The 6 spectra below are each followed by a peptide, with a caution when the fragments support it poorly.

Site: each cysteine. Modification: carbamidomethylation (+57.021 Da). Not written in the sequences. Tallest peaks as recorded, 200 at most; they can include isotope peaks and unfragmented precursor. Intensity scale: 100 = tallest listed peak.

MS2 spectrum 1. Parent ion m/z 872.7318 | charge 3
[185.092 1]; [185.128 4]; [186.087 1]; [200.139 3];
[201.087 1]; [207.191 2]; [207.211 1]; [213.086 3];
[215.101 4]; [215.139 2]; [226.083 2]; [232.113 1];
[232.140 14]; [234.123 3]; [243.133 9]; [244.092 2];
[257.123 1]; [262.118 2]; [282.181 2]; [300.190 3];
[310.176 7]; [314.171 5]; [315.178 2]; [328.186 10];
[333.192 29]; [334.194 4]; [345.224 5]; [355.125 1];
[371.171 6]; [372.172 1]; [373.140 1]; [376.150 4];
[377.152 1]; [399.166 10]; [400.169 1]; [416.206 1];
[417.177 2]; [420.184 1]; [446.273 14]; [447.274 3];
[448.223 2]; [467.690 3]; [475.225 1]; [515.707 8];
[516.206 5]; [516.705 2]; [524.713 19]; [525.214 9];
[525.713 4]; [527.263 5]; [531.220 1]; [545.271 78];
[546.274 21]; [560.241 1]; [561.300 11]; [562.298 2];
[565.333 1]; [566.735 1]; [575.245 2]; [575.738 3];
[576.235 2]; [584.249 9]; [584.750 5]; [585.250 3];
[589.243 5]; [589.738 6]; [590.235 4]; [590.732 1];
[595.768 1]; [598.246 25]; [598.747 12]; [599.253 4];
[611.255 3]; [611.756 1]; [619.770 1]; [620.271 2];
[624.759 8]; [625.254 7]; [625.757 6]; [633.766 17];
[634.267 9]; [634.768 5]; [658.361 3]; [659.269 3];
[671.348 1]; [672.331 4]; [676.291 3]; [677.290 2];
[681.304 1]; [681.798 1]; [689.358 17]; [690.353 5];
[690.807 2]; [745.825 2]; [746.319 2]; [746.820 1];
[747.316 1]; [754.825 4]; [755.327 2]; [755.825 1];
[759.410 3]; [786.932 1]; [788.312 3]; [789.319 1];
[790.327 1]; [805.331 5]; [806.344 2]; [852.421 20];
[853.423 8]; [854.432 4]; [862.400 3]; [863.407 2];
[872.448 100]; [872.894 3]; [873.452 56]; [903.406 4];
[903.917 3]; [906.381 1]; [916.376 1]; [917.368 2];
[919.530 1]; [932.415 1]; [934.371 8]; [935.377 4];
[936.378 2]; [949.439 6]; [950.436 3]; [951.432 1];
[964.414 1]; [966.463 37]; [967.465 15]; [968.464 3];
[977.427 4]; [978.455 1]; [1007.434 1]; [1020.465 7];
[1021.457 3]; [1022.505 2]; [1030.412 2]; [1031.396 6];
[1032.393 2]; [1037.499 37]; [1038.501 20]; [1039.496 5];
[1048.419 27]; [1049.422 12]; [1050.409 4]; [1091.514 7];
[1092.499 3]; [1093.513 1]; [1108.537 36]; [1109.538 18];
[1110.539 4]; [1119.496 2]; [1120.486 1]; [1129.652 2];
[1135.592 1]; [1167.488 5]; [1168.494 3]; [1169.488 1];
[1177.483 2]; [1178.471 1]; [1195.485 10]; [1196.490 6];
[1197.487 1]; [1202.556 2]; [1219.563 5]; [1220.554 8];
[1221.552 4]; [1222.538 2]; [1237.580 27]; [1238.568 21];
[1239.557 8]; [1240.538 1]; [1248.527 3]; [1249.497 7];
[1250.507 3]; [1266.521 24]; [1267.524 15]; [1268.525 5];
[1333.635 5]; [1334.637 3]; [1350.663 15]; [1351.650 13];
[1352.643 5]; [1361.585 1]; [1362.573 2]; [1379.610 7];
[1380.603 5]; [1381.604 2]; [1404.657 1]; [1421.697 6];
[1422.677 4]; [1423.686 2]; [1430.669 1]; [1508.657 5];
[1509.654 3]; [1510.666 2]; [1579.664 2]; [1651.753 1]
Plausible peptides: no reliable match
Neutral mass: 2615.174 Da

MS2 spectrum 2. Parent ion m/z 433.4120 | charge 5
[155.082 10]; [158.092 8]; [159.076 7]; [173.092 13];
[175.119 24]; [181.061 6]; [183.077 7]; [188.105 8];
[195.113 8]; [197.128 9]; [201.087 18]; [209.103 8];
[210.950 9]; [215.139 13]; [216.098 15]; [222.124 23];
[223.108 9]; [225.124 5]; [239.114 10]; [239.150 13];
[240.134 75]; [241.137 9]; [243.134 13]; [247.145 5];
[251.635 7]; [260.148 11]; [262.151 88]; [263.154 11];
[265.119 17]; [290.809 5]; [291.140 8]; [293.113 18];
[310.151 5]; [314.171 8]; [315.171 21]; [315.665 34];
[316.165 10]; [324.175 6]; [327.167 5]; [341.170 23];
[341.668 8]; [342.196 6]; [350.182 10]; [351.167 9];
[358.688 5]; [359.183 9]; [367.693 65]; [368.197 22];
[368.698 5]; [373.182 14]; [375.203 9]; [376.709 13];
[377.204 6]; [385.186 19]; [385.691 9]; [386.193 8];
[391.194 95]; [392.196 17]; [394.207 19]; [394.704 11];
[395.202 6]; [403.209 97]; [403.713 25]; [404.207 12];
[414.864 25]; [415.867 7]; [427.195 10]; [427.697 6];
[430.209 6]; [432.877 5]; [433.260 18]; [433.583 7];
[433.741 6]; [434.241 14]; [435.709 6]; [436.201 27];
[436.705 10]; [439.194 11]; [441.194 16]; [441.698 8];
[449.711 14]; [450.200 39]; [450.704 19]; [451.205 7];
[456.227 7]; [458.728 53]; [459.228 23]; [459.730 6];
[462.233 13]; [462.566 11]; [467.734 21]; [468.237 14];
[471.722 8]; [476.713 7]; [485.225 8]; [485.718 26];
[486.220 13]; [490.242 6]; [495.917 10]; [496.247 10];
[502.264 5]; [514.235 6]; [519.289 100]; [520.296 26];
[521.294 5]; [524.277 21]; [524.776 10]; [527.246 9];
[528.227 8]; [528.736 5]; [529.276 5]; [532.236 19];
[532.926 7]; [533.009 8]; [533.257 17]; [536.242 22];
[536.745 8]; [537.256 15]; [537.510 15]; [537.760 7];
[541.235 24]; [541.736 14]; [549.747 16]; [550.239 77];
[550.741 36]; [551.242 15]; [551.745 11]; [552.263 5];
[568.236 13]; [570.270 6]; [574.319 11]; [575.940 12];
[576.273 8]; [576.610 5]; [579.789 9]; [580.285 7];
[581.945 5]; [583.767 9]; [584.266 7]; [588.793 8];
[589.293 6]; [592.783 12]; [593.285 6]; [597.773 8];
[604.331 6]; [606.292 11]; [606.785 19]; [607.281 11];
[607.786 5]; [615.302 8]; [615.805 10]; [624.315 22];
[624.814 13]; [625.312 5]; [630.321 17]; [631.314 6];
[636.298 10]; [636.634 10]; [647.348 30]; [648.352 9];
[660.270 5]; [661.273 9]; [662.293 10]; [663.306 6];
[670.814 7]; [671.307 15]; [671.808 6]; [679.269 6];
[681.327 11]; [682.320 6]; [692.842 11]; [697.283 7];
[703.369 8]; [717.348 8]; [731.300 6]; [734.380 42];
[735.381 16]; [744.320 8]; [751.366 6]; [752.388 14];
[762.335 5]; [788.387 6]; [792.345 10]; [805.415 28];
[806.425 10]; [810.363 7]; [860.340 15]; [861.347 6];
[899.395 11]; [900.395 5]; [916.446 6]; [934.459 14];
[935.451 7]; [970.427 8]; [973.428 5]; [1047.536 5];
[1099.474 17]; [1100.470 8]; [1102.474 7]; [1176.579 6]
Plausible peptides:
- QKCEETHAELEASQKESR selected as M+3	0.90
Molecular formula: C86H142N28O35S | Cleavages seen: 14 of 17 | Neutral mass: 2162.024 Da (M+3 peak)
Assigned peaks:
ion	m/z
y1	175.119
y2	262.151
y3	391.194
y4	519.289
y4++	260.148
y5	647.348
y5++	324.175
y6	734.380
y6++	367.693
y7	805.415
y7++	403.209
y8	934.459
y8++	467.734
y9	1047.536
y9++	524.277
y10	1176.579
y10++	588.793
y11++	624.315
y12++	692.842
y12+++	462.233
y13+++	495.917
y15+++	581.945
y1-NH3	158.092
y3-H2O	373.182
y4-NH3	502.264
y4-NH3++	251.635
y5-NH3	630.321
y5-H2O++	315.171
y5-NH3++	315.665
y6-NH3	717.348
y6-H2O++	358.688
y6-NH3++	359.183
y7-NH3	788.387
y7-H2O++	394.207
y8-H2O	916.446
y8-H2O++	458.728
y10-H2O++	579.789
y11-NH3++	615.805
b2-H2O	239.150
b2-NH3	240.134
b4-H2O	528.227
int(AS)	159.076
int(AE-CO)	173.092
int(AE-H2O)	183.077
int(AE)	201.087
int(HA)	209.103
int(EL-CO)	215.139
int(SQ)	216.098
int(EL-H2O)	225.124
int(TH)	239.114
int(EL)	243.134
int(THA)	310.151
int(AEL)	314.171
int(ETHA)	439.194
b2-NH3 M+1	241.137
y2 M+1	263.154
y5-NH3++ M+1	316.165
y6++ M+1	368.197
y6++ M+2	368.698
y3 M+1	392.196
y7++ M+1	403.713
y8-H2O++ M+1	459.228
y8-H2O++ M+2	459.730
y12+++ M+1	462.566
y8++ M+1	468.237
y13+++ M+1	496.247
y4 M+1	520.296
y9++ M+1	524.776
y10++ M+1	589.293
y11++ M+1	624.814
y11++ M+2	625.312
y5 M+1	648.352
y6 M+1	735.381
y7 M+1	806.425

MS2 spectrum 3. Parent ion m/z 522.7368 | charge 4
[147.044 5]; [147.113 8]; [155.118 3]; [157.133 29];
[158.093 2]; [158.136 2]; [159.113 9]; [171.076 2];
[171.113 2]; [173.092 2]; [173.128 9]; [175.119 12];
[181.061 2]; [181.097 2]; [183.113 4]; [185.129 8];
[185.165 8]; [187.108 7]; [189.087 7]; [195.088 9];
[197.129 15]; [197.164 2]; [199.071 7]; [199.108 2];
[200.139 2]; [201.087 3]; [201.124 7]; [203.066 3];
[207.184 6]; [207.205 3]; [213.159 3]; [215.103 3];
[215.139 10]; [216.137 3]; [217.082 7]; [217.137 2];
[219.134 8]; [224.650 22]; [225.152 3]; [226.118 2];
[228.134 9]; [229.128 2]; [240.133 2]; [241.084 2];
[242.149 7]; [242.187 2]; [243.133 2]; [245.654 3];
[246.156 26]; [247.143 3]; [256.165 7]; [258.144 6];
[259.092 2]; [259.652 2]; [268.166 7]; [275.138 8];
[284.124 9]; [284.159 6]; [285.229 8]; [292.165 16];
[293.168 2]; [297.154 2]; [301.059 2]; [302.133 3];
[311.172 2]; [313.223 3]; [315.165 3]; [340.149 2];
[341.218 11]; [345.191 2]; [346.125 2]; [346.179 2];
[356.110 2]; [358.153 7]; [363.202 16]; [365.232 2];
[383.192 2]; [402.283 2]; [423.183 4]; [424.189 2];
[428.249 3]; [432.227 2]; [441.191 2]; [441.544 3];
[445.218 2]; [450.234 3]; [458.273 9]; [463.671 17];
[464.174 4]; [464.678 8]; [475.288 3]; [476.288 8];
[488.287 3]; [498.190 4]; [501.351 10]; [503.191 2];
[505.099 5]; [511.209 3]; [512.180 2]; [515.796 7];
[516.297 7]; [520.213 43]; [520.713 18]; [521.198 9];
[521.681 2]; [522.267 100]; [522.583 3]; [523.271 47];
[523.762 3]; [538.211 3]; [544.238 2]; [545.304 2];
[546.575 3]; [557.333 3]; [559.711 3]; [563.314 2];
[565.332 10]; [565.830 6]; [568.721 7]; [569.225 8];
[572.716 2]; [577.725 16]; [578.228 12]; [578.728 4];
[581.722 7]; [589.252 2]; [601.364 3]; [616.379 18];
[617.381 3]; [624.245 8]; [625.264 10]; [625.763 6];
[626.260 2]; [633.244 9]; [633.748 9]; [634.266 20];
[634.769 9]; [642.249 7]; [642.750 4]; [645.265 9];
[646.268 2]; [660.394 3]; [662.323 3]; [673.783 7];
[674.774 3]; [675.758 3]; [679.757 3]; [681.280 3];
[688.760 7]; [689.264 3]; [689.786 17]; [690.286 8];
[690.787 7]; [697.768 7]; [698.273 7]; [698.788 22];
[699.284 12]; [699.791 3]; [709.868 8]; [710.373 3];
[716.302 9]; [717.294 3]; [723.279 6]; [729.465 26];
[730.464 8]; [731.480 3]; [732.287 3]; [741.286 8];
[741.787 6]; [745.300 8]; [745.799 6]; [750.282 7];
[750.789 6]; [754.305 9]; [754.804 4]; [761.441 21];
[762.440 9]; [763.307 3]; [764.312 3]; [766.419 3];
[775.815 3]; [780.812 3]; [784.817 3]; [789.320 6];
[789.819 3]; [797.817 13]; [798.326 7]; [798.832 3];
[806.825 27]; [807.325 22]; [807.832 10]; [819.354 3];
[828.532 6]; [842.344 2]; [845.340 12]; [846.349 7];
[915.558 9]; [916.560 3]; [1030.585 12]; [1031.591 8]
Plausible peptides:
- YKAISEELDHALNDMTSI plus a calcium ion in place of two protons (+37.947 Da), site not determined	0.90
Neutral mass: 2086.918 Da
Assigned peaks:
ion	m/z
y2	219.134
y9++	520.213
y10++	577.725
y11++	634.266
y12++	698.788
y13++	763.307
y14++	806.825
b2	292.165
b3	363.202
b4	476.288
b5	563.314
b14++	819.354
b14+++	546.575
y2-H2O	201.124
y9-H2O++	511.209
y10-H2O++	568.721
y11-H2O++	625.264
y12-H2O++	689.786
y13-H2O++	754.305
y14-H2O++	797.817
b2-NH3	275.138
b3-H2O	345.191
b3-NH3	346.179
b4-H2O	458.273
b5-H2O	545.304
int(KAI)	313.223
int(SEE)	346.125
b2 M+1	293.168
y9++ M+1	520.713
y10-H2O++ M+1	569.225
y10++ M+1	578.228
y10++ M+2	578.728
y11-H2O++ M+1	625.763
y11-H2O++ M+2	626.260
y11++ M+1	634.769
y12-H2O++ M+1	690.286
y12-H2O++ M+2	690.787
y12++ M+1	699.284
y12++ M+2	699.791
y13-H2O++ M+1	754.804
y14++ M+1	807.325
y14++ M+2	807.832

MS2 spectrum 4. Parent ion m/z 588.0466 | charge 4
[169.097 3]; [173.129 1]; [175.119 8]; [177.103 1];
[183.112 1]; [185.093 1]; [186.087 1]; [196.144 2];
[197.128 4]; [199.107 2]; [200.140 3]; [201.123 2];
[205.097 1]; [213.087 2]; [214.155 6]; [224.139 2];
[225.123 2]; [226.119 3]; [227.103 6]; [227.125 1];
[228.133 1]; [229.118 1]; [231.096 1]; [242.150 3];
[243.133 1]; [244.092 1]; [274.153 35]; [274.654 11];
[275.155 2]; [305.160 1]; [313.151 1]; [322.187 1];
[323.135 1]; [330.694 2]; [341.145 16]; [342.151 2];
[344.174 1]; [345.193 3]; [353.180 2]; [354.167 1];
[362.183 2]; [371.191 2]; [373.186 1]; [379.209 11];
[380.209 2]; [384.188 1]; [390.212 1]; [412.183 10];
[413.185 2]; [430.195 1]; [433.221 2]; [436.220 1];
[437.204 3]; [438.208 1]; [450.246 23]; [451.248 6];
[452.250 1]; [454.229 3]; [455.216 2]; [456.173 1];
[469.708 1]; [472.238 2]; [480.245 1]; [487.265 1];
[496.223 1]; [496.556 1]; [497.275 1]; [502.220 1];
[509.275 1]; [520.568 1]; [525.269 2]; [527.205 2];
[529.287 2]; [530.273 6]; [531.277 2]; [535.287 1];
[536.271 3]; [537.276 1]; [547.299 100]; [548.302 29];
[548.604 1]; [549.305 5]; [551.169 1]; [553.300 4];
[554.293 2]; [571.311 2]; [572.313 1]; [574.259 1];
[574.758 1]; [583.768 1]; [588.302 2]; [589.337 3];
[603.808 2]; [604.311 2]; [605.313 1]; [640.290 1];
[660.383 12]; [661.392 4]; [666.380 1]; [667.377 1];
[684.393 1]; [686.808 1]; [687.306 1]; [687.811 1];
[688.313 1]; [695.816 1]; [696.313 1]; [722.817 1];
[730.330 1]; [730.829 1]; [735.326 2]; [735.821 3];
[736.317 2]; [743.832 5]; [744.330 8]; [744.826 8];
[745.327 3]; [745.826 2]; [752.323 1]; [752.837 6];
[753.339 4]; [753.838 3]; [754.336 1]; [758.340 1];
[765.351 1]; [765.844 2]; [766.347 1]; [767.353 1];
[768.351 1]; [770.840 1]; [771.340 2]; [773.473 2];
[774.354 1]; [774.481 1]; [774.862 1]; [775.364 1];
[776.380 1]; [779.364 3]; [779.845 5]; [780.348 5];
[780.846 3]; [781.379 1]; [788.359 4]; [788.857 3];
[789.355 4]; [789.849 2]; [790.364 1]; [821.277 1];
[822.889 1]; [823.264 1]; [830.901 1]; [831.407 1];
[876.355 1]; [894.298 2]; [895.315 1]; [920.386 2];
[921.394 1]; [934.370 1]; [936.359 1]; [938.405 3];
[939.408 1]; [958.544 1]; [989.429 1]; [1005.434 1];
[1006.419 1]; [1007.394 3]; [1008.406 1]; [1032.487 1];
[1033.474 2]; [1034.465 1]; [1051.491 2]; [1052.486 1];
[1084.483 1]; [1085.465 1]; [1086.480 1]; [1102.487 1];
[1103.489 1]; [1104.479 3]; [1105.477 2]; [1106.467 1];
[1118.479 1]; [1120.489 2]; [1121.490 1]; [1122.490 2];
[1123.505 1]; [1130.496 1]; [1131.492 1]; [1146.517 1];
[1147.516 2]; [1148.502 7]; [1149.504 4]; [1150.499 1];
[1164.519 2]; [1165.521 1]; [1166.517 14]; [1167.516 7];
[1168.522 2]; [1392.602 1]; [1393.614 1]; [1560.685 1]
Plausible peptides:
- QLENVLDDLDPESAM[Oxidation]LPAGFR selected as M+3	0.80
- QLEN[Deamidated]VLDDLDPESAM[Oxidation]LPAGFR selected as M+2	0.05
- something else	0.15
Neutral mass: 2348.157 Da (M+3 peak)
Assigned peaks (top candidate):
ion	m/z
y1	175.119
y2	322.187
y3	379.209
y4	450.246
y5	547.299
y5++	274.153
y6	660.383
y6++	330.694
b2	242.150
b3	371.191
y2-NH3	305.160
y3-NH3	362.183
y4-NH3	433.221
y5-NH3	530.273
b2-H2O	224.139
b2-NH3	225.123
b3-H2O	353.180
b3-NH3	354.167
a2	214.155
int(PA)	169.097
int(GF-CO)	177.103
int(DP-CO)	185.093
int(PE-CO)	199.107
int(LD-CO)	201.123
int(GF)	205.097
int(DP)	213.087
int(PAG)	226.119
int(PE)	227.103
int(LD)	229.118
int(LE)	243.133
int(EN)	244.092
int(PAGF)	373.186
int(LDPE)	455.216
y5++ M+1	274.654
y5++ M+2	275.155
y3 M+1	380.209
y4 M+1	451.248
y4 M+2	452.250
y5-NH3 M+1	531.277
y5 M+1	548.302
y5 M+2	549.305
y6 M+1	661.392

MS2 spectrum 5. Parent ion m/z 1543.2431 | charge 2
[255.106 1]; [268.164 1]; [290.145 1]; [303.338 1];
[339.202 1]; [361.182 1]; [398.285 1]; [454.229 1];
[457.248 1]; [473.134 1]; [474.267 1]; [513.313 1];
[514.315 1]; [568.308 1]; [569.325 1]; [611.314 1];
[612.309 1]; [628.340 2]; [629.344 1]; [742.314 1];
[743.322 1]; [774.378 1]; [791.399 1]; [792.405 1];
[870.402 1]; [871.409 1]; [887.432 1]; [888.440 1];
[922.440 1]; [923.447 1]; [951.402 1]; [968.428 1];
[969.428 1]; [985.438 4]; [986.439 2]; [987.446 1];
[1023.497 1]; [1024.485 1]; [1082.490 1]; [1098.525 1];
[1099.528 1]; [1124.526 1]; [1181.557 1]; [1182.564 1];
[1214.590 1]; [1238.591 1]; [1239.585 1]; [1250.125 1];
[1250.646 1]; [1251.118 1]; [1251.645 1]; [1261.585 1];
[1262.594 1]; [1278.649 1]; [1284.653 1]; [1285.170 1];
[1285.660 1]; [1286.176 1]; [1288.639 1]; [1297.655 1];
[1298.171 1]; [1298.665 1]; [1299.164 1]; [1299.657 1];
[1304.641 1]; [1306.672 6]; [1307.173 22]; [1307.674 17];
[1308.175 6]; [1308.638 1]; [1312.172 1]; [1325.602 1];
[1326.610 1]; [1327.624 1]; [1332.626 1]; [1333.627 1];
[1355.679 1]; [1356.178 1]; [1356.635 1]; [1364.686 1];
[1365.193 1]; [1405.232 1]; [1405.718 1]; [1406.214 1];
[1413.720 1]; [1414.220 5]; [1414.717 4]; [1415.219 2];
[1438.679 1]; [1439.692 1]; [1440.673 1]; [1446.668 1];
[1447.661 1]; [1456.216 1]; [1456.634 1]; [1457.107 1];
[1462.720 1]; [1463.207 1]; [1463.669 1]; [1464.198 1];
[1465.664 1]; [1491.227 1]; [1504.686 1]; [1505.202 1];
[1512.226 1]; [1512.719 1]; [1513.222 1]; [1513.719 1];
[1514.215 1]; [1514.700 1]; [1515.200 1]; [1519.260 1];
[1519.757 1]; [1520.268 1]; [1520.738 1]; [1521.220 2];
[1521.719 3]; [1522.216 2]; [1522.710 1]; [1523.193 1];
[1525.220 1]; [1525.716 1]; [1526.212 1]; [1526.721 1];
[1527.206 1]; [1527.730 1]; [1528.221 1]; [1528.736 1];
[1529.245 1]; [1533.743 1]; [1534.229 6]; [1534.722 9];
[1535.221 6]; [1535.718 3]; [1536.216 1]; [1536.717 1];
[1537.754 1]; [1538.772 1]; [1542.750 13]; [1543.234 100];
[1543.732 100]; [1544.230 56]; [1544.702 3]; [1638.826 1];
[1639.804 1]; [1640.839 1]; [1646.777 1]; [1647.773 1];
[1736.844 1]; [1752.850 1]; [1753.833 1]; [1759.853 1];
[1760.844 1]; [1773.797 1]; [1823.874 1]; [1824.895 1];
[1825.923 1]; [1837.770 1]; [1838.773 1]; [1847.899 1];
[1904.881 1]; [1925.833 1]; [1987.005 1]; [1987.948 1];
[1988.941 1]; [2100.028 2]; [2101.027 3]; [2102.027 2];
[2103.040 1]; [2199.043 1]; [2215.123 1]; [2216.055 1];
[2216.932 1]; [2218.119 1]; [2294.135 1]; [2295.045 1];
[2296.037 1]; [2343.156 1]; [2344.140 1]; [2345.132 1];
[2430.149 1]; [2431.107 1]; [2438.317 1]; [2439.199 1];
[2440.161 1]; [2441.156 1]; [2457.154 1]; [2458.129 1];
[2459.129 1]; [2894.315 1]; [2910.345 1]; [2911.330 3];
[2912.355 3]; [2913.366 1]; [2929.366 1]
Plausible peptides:
- CDVDIRKDLYANTVLSGGST[Dehydrated]M[Oxidation]YPGIADR	0.15
- CDVDIRKDLYANT[Dehydrated]VLSGGSTM[Oxidation]YPGIADR	0.15
- something else	0.70
Neutral mass: 3084.472 Da
Assigned peaks (top candidate):
ion	m/z
y2	290.145
y3	361.182
y4	474.267
y6	628.340
y7	791.399
y17	1736.844
y21	2199.043
y27++	1463.207
b7	887.432
b12	1463.669
b21	2295.045
b22	2458.129
b27	2911.330
y6-NH3	611.314
y7-NH3	774.378
y15-NH3	1504.686
b6-NH3	742.314
b7-NH3	870.402
b8-NH3	985.438
b9-NH3	1098.525
b10-NH3	1261.585
b11-NH3	1332.626
b12-NH3	1446.668
b14-NH3	1646.777
b15-NH3	1759.853
b19-NH3++	1024.485
b22-H2O	2440.161
b27-NH3	2894.315
b27-NH3++	1447.661
p-H2O++	1534.229
p++	1543.234
int(PGI)	268.164
int(PGIA)	339.202
int(IRK)	398.285
int(PGIAD)	454.229
int(DIRK)	513.313
int(DIRK) M+1	514.315
y6 M+1	629.344
b6-NH3 M+1	743.322
y7 M+1	792.405
b7-NH3 M+1	871.409
b7 M+1	888.440
b8-NH3 M+1	986.439
b8-NH3 M+2	987.446
b9-NH3 M+1	1099.528
b10-NH3 M+1	1262.594
b11-NH3 M+1	1333.627
p-H2O++ M+1	1534.722
p-H2O++ M+2	1535.221
p-H2O++ M+3	1535.718
p++ M+1	1543.732
p++ M+2	1544.230
b14-NH3 M+1	1647.773
b15-NH3 M+1	1760.844
b21 M+1	2296.037
b22-H2O M+1	2441.156
b22 M+1	2459.129
b27 M+1	2912.355
b27 M+2	2913.366

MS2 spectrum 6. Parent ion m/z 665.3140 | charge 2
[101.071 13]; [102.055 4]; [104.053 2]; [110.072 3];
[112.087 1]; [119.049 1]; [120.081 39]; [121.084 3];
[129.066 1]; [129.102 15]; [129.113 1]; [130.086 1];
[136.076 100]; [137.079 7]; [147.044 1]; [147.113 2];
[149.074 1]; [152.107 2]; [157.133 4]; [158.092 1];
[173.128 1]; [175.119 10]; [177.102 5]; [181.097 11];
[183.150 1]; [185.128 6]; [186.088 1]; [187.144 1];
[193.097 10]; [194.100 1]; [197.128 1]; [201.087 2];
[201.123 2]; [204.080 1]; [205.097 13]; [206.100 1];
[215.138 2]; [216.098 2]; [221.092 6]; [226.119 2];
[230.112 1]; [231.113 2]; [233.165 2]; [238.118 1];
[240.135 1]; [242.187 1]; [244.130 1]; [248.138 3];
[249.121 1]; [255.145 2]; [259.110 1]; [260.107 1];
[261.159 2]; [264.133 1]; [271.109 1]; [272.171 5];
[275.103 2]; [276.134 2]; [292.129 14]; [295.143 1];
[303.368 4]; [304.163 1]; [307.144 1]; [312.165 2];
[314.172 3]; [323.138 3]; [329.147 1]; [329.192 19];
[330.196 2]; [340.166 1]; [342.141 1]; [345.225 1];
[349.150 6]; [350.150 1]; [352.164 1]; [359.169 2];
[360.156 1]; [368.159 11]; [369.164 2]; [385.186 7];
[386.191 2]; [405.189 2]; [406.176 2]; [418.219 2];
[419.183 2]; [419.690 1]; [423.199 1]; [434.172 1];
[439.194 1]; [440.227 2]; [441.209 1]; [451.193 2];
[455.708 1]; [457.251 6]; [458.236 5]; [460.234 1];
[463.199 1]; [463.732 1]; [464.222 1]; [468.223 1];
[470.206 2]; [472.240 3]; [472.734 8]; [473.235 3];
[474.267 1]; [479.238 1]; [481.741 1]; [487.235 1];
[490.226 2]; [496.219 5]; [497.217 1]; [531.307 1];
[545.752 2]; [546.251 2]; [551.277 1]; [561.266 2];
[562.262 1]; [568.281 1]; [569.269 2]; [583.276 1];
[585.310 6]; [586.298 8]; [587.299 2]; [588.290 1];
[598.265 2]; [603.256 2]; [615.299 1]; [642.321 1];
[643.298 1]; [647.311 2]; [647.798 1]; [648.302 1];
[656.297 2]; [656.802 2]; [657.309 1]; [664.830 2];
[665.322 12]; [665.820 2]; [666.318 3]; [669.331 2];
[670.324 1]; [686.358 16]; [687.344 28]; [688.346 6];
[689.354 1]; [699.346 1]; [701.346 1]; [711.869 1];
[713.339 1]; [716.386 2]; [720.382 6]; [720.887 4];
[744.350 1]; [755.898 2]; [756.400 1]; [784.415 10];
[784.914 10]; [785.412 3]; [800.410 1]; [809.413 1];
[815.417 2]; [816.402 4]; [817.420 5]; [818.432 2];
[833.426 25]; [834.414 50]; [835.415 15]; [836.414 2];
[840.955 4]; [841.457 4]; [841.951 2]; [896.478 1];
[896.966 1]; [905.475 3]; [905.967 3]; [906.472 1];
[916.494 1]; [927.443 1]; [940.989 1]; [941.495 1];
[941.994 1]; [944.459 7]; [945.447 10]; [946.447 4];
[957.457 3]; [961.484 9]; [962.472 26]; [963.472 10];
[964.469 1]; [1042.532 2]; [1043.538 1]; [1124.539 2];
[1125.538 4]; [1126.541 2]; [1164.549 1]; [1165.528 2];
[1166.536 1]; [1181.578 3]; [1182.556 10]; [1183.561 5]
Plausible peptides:
- FGYQFTQQ[Deamidated]GPR	0.55
- FGYQFTQ[Deamidated]QGPR	0.40
Neutral mass: 1328.613 Da
Assigned peaks (top candidate):
ion	m/z
y1	175.119
y2	272.171
y3	329.192
y4	458.236
y5	586.298
y6	687.344
y7	834.414
y8	962.472
y8++	481.741
y9	1125.538
y10	1182.556
b2	205.097
b3	368.159
b4	496.219
y1-NH3	158.092
y2-NH3	255.145
y3-NH3	312.165
y4-H2O	440.227
y4-NH3	441.209
y5-NH3	569.269
y6-H2O	669.331
y6-NH3	670.324
y7-H2O	816.402
y8-H2O	944.459
y8-NH3	945.447
y8-H2O++	472.734
y10-H2O	1164.549
y10-NH3	1165.528
a2	177.102
a3	340.166
a4	468.223
int(GY-CO)	193.097
int(GY)	221.092
int(TQ)	230.112
int(QF-CO)	248.138
int(YQ-CO)	264.133
int(QF)	276.134
int(YQ)	292.129
int(GYQ)	349.150
Q immonium	101.071
R-NH3 immonium	112.087
F immonium	120.081
R immonium	129.113
Y immonium	136.076
F immonium M+1	121.084
Y immonium M+1	137.079
int(GY-CO) M+1	194.100
b2 M+1	206.100
y3 M+1	330.196
int(GYQ) M+1	350.150
b3 M+1	369.164
y8-H2O++ M+1	473.235
y5 M+1	587.299
y6 M+1	688.346
y6 M+2	689.354
y7 M+1	835.415
y7 M+2	836.414
y8-NH3 M+1	946.447
y8 M+1	963.472
y8 M+2	964.469
y9 M+1	1126.541
y10-NH3 M+1	1166.536
y10 M+1	1183.561

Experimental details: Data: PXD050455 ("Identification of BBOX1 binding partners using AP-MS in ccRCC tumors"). In terms of species, the sample is from Homo sapiens. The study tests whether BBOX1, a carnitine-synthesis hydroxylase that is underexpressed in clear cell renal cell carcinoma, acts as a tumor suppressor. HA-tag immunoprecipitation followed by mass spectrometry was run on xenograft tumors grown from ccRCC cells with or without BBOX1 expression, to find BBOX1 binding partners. Conditions of this sample: material: cell-derived xenograft tumor; extract: HA-agarose immunoprecipitate, tryptic digest. The proteins underwent trypsin digestion. Spectra were recorded on Q Exactive HF using HCD fragmentation.